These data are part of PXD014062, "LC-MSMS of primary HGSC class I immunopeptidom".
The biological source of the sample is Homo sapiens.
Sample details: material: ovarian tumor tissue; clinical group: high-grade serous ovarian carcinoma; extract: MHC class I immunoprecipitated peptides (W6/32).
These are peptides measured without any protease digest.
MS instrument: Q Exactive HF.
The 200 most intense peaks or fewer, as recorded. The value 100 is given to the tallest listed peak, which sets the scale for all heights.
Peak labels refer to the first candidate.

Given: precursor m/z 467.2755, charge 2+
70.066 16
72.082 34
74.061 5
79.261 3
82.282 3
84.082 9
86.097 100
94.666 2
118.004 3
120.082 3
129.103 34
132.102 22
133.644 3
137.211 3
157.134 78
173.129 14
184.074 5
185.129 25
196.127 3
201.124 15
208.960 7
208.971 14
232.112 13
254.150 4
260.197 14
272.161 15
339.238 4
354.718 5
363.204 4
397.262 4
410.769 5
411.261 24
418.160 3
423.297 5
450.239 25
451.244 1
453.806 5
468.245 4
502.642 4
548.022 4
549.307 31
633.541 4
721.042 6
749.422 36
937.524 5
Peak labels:
  72.082 imm(V)
  84.082 imm(K-NH3)
  86.097 imm(L/I)
  132.102 y1
  157.134 a2
  173.129 internal LS-CO
  185.129 b2
  201.124 internal LS
  232.112 internal CK
  254.150 b3-H2O
  260.197 y2
  272.161 b3
  363.204 y3
  450.239 y4
  451.244 y4 M+1
  549.307 y5
  749.422 y7
Sequence: ALSLVSCKL - 99%
PTMs: none; Error: -0.0 ppm; Cleavages seen: 7 of 8; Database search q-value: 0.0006; Neutral mass: 932.536 Da; Residues whose order the peaks leave open: A1-L2